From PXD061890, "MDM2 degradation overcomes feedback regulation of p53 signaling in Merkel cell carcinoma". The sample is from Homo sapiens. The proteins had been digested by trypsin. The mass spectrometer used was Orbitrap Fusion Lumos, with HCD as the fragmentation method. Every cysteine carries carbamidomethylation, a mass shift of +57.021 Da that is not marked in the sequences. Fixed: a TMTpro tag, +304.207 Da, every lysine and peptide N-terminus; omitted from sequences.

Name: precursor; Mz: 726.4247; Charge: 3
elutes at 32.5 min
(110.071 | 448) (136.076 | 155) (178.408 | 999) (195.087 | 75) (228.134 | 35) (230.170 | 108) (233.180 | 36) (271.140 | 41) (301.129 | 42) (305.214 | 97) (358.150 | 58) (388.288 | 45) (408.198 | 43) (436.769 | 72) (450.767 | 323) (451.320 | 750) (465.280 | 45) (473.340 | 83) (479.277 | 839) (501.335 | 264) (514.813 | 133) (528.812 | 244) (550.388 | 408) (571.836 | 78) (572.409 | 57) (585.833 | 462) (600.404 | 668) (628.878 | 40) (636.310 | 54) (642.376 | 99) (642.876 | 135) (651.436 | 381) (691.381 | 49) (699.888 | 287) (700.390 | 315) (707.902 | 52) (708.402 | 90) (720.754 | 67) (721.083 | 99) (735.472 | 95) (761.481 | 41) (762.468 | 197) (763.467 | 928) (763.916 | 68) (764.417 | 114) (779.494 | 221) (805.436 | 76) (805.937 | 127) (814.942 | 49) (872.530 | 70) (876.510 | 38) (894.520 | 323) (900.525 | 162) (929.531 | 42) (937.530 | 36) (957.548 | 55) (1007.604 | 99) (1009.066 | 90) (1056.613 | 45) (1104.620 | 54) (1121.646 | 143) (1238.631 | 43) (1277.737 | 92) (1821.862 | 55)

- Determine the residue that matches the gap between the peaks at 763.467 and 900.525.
  The interval measures 137.058 and matches histidine (H), residue mass 137.059.

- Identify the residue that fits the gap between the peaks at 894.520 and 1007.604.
  The separation is 113.084, consistent with leucine or isoleucine (L/I) at residue mass 113.084.

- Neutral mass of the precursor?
  2176.252 Da, obtained as 3 × (m/z − 1.00728).

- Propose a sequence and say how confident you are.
  - PVVYHGVNLDQTVK | 99%

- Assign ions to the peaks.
  763.467 b4, 479.277 b6^2, 451.320 y1, 600.404 b3, 585.833 b8^2, 110.071 imm H, 550.388 y2, 651.436 y3, 450.767 b5^2, 894.520 y5, 700.390 b10^2 13C, 699.888 b10^2, 501.335 b2, 528.812 b7^2, 779.494 y4, 762.468 y4-NH3, 900.525 b5, 136.076 imm Y, 1121.646 y7, 642.876 b9^2 13C, 805.937 b12-H2O^2 13C, 764.417 b11^2 13C, 642.376 b9^2, 1007.604 y6, 721.083 precursor-NH3^3 13C, 305.214 tag ion, 735.472 a4, 1277.737 y9, 473.340 a2, 805.436 b12-H2O^2, 195.087 HG internal, 872.530 a5, 763.916 b11^2, 720.754 precursor-NH3^3, 358.150 YHG internal, 572.409 a3, 957.548 b6, 1104.620 y7-NH3, 707.902 y10^2, 691.381 b10-NH3^2, 1056.613 b7, 408.198 HGVN internal, 301.129 YH internal, 271.140 GVN internal, 761.481 y4-H2O, 876.510 y5-H2O, 228.134 NL internal